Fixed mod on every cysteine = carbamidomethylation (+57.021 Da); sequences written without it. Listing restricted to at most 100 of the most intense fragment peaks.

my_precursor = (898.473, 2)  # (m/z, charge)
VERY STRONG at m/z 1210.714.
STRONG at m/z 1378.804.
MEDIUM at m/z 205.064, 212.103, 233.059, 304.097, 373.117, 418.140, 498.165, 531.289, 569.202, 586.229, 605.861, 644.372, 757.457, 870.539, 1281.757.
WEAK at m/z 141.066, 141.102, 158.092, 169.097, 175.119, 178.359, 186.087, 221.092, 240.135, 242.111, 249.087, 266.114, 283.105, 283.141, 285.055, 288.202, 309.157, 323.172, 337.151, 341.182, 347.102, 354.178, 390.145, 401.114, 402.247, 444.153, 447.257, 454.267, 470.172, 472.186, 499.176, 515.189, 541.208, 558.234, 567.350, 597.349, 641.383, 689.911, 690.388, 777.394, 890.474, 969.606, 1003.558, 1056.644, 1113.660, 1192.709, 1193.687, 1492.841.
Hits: unknown

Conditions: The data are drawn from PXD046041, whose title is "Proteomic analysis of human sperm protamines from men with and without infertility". Sample origin: Homo sapiens. Hypotonic sperm lysis, reduction/alkylation, HCl acid extraction and TCA precipitation of protamines; SDS-PAGE protamine 1/2 bands digested with trypsin, chymotrypsin or elastase; nanoLC C18 30 min gradient, Orbitrap Fusion Lumos data-dependent MS/MS. Sample details: material: sperm; extract: acid-extracted protamines, gel bands of protamine 1 and 2. Digest: trypsin. Acquisition instrument: Orbitrap Fusion Lumos.